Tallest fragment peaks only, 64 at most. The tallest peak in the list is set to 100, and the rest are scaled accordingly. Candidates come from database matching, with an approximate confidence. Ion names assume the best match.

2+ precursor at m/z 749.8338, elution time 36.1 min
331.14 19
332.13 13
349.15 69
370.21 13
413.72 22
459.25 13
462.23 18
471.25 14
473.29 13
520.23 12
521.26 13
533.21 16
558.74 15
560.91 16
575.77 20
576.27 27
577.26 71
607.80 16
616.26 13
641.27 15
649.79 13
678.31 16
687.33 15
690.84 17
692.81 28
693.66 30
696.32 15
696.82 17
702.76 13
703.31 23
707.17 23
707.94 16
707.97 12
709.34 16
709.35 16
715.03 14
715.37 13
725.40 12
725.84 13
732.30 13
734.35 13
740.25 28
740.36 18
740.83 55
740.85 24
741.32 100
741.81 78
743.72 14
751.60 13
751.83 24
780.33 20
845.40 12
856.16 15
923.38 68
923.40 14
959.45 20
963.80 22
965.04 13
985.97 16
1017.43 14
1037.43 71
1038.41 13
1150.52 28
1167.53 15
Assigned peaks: {"y4+": 520.23, "y5+": 577.26, "y8+": 923.38, "y9+": 1037.43, "y10+": 1150.52, "y10++": 575.77, "y12++": 692.81, "b3+": 349.15, "b4+": 462.23, "b5+": 576.27, "b3-H2O+": 331.14, "b6-NH3+": 616.26, "b7-NH3+": 703.31, "parent-H2O++": 740.83, "parent-NH3++": 741.32}
Possible sequences:
1) NSFLNGSW[Oxidation]GSEER (uncertain, 60%)
Neutral mass: 1497.653 Da

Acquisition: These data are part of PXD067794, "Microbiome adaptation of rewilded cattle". Source organism: Bos taurus. Peptides were produced with trypsin as the protease. Tandem mass spectra were obtained on timsTOF Pro.